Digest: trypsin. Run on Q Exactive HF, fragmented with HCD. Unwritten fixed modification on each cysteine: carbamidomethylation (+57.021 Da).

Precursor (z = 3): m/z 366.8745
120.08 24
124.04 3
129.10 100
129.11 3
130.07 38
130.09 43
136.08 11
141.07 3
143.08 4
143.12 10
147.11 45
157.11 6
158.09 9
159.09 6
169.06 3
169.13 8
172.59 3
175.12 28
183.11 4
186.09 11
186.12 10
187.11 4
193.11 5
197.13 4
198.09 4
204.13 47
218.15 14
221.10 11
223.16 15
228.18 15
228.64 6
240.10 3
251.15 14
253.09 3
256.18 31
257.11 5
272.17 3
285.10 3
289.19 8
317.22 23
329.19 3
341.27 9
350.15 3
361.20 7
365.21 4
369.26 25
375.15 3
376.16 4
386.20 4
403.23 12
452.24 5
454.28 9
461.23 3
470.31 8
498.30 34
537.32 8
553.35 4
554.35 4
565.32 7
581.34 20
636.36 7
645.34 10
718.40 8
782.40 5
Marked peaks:
| m/z | ion |
|---|---|
| 129.10 | y1-H2O |
| 204.13 | y2 |
| 147.11 | y1 |
| 130.09 | y1-NH3 |
| 498.30 | b4 |
| 256.18 | b2 |
| 369.26 | b3 |
| 120.08 | b2-NH3++ |
| 317.22 | y3 |
| 581.34 | b5-CH4SO |
| 228.18 | a2 |
| 223.16 | int(HI-CO) |
| 251.15 | int(HI) |
| 186.12 | y2-H2O |
| 645.34 | b5 |
| 341.27 | a3 |
| 454.28 | y4 |
| 470.31 | a4 |
| 718.40 | b6-CH4SO |
| 361.20 | prec-NH3+++ |
| 782.40 | b6 |
| 187.11 | y2-NH3 |
| 129.11 | a1 |
Leading candidate: RVLEM[Oxidation]HIGK, probability 0.99
Mods: oxidation on M5
Formula: C47H83N15O13S
Precursor error: +0.1 ppm
Measured neutral mass: 1097.602 Da